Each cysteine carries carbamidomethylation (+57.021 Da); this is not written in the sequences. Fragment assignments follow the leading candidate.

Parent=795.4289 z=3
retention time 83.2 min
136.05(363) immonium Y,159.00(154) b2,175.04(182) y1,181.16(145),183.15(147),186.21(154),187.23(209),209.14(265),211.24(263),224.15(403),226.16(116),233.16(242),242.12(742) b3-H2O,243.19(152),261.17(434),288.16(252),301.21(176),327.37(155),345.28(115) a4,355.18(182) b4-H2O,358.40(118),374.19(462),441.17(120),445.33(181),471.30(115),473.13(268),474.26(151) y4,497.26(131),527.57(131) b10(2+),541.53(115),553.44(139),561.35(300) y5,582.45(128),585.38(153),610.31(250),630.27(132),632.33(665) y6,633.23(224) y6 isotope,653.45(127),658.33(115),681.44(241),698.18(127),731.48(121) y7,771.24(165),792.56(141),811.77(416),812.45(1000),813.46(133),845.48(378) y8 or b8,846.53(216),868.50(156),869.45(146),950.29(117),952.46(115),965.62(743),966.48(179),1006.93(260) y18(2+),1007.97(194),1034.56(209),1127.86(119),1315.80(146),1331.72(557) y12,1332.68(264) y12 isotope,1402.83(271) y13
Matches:
#1 ASTIPLYVHAPYLINVASANNR (prob. 90%)
Mods: none
Elemental formula: C108H170N30O31
Calculated monoisotopic mass: 2383.2648 Da
Precursor mass error: +0.0 ppm
Bonds covered: 9 of 21
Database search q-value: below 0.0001
Protein: Endonuclease IV (MSMEG_1383, A0QS81)
Protein's organism: Mycolicibacterium smegmatis
Measured neutral mass: 2383.265 Da

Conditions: The sample under study is from Mycolicibacterium smegmatis. Recorded for this sample: material: whole cells; medium: Middlebrook 7H9; time: mid-exponential phase (OD600 0.8); genotype: wild type. The protease here was trypsin. The spectra were recorded on Orbitrap Fusion. Expect fragment mass errors of up to 0.5 m/z.